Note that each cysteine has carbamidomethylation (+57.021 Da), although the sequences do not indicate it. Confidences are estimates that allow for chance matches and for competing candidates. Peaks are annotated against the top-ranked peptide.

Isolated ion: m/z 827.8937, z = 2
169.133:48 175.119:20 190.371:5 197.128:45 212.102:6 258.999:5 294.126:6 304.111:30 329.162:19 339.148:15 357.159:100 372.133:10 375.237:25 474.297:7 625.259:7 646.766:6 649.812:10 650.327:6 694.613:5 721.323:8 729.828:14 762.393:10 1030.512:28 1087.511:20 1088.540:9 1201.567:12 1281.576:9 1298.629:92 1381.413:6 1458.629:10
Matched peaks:
  175.12 y1 +R
  375.24 y3 +SL
  474.30 y4 +V
  762.39 y6 +CQ
  1030.51 y9 +PGN
  1087.51 y10 +G
  1201.57 y11 +N
  1298.63 y12 +P
  649.81 y12^2
  1458.63 y13 +C
  729.83 y13^2
  197.13 b2 +PV
  357.16 b3 +C
  1281.58 y12-17
  721.32 y13-17^2
  339.15 b3-18
  169.13 a2
  329.16 a3
  212.10 int(PN)
  372.13 int(CPN)
Suggested sequence: PVCPNGPGNCQVSLR (confidence 99%)
Chemical formula: C67H111N23O22S2
Theoretical neutral mass: 1653.7715 Da
Explained intensity: 86%
Measured neutral mass: 1653.773 Da
Cleavage: one end was not made by the enzyme
Residues whose order the peaks leave open: P1-V2, P7-N9, C10-Q11, S13-L14

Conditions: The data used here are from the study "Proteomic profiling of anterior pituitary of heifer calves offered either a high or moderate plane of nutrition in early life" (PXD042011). The sample was prepared from Bos taurus. Sample conditions: material: anterior pituitary; time: 21 weeks of age. Proteins were digested with trypsin. Setup: Q Exactive HF, HCD.